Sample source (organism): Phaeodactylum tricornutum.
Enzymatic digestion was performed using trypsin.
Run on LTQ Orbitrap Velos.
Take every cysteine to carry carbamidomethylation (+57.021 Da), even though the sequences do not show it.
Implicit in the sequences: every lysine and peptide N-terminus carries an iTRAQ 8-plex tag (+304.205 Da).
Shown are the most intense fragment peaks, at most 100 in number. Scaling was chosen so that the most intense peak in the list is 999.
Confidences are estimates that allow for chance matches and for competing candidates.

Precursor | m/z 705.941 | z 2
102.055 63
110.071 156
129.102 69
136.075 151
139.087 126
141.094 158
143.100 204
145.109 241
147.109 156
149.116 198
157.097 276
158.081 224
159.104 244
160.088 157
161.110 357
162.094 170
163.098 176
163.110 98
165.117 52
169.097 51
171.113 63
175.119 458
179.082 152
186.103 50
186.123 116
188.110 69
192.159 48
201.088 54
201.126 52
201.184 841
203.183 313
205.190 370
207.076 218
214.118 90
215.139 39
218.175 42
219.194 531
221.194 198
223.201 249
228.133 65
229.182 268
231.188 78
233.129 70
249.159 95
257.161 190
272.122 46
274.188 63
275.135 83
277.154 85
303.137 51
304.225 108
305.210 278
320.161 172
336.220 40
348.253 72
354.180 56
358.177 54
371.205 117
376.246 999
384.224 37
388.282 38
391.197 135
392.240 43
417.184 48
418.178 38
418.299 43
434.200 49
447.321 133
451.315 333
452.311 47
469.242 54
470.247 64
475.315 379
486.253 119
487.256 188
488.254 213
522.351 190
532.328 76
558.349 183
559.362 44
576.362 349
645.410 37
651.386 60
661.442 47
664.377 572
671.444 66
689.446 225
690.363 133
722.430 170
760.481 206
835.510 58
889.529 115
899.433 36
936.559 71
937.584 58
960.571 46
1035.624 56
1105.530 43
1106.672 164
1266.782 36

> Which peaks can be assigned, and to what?
y1 +K 451.315 | y2 +A 522.351 | y4 +AE 722.430 | y5 +L 835.510 | y6 +T 936.559 | y7 +V 1035.624 | b1 +A 376.246 | b2 +V 475.315 | b3 +T 576.362 | b4 +L 689.446 | b5 +A 760.481 | b6 +E 889.529 | b3-H2O 558.349 | a1 348.253 | a2 447.321 | AEA internal 272.122 | Imm-E 102.055 | tag ion 305.210

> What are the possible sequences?
AVTLAEAK, 0.99